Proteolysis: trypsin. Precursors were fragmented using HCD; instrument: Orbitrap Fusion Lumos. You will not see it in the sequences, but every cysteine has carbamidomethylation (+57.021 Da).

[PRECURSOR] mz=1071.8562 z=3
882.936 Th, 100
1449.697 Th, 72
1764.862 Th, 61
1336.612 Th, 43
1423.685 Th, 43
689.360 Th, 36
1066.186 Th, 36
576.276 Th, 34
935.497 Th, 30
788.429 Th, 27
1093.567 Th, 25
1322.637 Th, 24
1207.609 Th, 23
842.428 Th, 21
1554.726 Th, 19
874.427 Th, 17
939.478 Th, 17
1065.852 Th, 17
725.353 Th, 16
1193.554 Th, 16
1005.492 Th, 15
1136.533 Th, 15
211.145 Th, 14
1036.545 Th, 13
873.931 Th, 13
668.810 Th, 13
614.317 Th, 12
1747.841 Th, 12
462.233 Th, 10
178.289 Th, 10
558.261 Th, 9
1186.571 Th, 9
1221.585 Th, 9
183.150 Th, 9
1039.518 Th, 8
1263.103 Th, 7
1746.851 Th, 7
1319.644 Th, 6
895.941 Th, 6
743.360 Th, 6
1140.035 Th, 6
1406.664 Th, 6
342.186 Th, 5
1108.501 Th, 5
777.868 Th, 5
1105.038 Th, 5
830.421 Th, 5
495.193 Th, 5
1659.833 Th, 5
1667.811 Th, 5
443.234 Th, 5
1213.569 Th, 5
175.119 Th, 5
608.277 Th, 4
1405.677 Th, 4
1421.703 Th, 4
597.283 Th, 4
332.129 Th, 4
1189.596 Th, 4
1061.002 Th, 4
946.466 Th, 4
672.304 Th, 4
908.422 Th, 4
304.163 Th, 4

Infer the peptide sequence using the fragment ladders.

The 3+ precursor ion, m/z 1071.8562, has neutral mass 3212.547 Da.

Stepping through the y ions from the C-terminus, beginning from water plus a proton (19.018):
y1 175.119: +156.101 = R
y2 304.163: +129.044 = E
y4 462.233: +158.070 = tentatively A + S, or G + T, order unknown
y5 576.276: +114.043 = N
y6 689.360: +113.084 = L/I
y7 788.429: +99.069 = V
y8 935.497: +147.068 = F
y9 1036.545: +101.048 = T
y10 1093.567: +57.022 = G
y11 1207.609: +114.042 = N
y12 1322.637: +115.028 = D
y13 1423.685: +101.048 = T
y14 1554.726: +131.041 = M
y15 1667.811: +113.085 = L/I
y16 1764.862: +97.051 = P
From the final y ion to the whole peptide (MH+): 1448.69 = an unassigned stretch

b ladder from the N-terminus, baseline proton = 1.007:
b? 614.317: +613.310 = an unassigned stretch
b? 743.360: +129.043 = E
b? 842.428: +99.068 = V
b? 1005.492: +163.064 = Y
b? 1136.533: +131.041 = M
b? 1193.554: +57.021 = G
b? 1336.612: +143.058 = E(+14.02)
b? 1449.697: +113.085 = L/I
b? 1659.833: +210.136 = tentatively L/I + P, order unknown

Partial sequence: [613.310 Da]EVYMGE[+14.0157]LPLMTDNGTFVLN[158.070 Da]ER. Read L as L or I.

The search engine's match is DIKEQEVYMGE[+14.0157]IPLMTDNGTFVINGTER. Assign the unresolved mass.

613.310: DIKEQ, 613.307 by calculation
158.070: GT, 158.069 by calculation
Total: 3212.537 Da calculated, 3212.547 Da from the precursor.

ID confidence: 90%
Fragment matches: y1 175.119, IP-CO internal 183.150, IP internal 211.145, y2 304.163, MGE[+14.0157] internal 332.129, PLM internal 342.186, PLMT internal 443.234, y4 462.233, YMGE[+14.0157] internal 495.193, y5-H2O 558.261, y5 576.276, b10 2+ 597.283, b5 614.317, b11 2+ 668.810, PLMTDN internal 672.304, y6 689.360, b12 2+ 725.353, b6 743.360, y14 2+ 777.868, y7 788.429, b14 2+ 830.421, b7 842.428, y16-H2O 2+ 873.931, y16-NH3 2+ 874.427, y16 2+ 882.936, b15 2+ 895.941, y8 935.497, y17 2+ 939.478, b16 2+ 946.466, b8 1005.492, y9 1036.545, y19 2+ 1039.518, b18 2+ 1061.002, precursor-H2O 3+ 1065.852, precursor-NH3 3+ 1066.186, y10 1093.567, y20 2+ 1105.038, b9 1136.533, b20 2+ 1140.035, y21 2+ 1186.571, y11-H2O 1189.596, b10 1193.554, y11 1207.609, b21 2+ 1213.569, b22 2+ 1263.103, b23 2+ 1319.644, y12 1322.637, b11 1336.612, y13-H2O 1405.677, y13-NH3 1406.664, a12 1421.703, y13 1423.685, b12 1449.697, y14 1554.726, b14 1659.833, y15 1667.811, y16-H2O 1746.851, y16-NH3 1747.841, y16 1764.862